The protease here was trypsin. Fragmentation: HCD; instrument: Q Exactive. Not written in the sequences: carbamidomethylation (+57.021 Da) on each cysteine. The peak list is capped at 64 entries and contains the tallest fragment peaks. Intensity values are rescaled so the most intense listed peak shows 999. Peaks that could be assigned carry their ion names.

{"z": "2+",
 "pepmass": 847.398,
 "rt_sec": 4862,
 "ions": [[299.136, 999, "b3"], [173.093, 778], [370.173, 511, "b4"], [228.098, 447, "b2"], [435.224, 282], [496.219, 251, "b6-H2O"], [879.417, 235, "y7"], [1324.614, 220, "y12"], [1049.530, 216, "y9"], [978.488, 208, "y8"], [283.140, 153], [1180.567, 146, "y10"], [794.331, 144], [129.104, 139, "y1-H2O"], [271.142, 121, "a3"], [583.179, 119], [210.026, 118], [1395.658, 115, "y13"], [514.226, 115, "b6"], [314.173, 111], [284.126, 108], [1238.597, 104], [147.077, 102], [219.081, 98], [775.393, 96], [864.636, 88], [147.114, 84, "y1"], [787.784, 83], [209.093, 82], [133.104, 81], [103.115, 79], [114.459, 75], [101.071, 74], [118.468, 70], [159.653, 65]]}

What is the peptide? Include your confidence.
(ac)-ANAASGMAVSDECKLK
Confidence in the match: secure, 99%